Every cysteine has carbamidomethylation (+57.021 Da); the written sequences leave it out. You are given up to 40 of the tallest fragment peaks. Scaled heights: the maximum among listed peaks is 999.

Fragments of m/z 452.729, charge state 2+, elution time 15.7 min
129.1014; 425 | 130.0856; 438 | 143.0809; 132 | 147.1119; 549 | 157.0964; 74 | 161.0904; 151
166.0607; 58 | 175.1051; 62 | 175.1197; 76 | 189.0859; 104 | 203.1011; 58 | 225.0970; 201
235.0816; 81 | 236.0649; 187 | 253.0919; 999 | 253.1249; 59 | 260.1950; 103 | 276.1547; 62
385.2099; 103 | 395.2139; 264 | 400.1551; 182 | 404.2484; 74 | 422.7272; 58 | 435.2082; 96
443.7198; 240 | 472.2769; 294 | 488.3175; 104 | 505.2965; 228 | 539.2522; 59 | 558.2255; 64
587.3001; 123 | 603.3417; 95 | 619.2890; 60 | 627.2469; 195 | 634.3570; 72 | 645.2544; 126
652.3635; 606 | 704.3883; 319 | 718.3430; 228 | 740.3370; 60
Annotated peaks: 147.1119 y1, 260.1950 y2, 404.2484 y4, 505.2965 y5, 652.3635 y6, 395.2139 y7^2, 253.0919 b2, 400.1551 b3, 558.2255 b5, 645.2544 b6, 129.1014 y1-18, 130.0856 y1-17, 634.3570 y6-18, 235.0816 b2-18, 627.2469 b6-18, 740.3370 b7-18, 225.0970 a2, 443.7198 prec-18^2
Potential peptides:
  DHFTGSLK 0.99
Share of listed intensity explained: 66% | Bond coverage: 7 of 7 | Species: Caenorhabditis elegans

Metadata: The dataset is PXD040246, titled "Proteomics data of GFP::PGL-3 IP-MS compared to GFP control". Sample: Caenorhabditis elegans. Sample details: material: embryos; treatment: heat stress (26 °C); extract: GFP-Trap immunoprecipitation. Enzymatic digestion was performed using trypsin. Setup: Orbitrap Exploris 480, HCD.